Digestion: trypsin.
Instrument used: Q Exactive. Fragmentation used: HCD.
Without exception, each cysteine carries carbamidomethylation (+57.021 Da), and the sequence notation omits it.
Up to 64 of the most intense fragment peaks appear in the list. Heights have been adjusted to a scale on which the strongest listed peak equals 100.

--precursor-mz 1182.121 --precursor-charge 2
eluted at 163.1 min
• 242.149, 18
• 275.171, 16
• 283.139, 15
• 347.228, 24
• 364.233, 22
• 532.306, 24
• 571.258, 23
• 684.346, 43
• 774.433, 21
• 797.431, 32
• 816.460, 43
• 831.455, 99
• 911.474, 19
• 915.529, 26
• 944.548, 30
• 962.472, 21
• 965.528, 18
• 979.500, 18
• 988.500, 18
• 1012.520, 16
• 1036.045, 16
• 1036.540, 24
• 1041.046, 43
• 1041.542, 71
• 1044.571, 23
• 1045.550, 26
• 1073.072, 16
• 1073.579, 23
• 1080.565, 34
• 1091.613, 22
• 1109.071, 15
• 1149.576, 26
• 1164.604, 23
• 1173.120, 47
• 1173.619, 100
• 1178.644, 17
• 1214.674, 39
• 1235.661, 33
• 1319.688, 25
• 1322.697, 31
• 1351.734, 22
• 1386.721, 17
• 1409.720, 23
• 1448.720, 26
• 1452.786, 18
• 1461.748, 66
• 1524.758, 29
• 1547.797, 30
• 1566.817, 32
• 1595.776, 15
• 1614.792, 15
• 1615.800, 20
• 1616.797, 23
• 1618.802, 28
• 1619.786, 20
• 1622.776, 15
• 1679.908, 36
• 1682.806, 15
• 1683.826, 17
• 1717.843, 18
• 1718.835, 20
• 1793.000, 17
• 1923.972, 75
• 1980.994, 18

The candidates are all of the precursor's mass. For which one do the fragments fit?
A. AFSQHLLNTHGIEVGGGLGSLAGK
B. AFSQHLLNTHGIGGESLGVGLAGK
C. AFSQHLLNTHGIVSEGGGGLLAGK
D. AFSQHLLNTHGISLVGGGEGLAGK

Answer: A
How many b and y ions does each candidate match? 26 for A, 20 for B, 20 for C and 20 for D.

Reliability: 0.99
Fragment matches:
275.17: y3
532.31: y6
816.46: y10
915.53: y11
1044.57: y12
1214.67: y14
1351.73: y15
1452.79: y16
1566.82: y17
1679.91: y18
1793.00: y19
965.53: y20 2+
1073.07: y22 2+
571.26: b5
684.35: b6
797.43: b7
911.47: b8
1012.52: b9
1149.58: b10
1319.69: b12
1448.72: b13
1547.80: b14
1718.84: b17
988.50: b20 2+
1080.57: b22 2+
1109.07: b23 2+
831.46: y18-H2O 2+
979.50: b20-H2O 2+
1036.05: b21-H2O 2+
1036.54: b21-NH3 2+
1173.12: parent-H2O 2+
1173.62: parent-NH3 2+
242.15: int(LAG)
364.23: int(HLL)
1073.58: y22 2+ M+1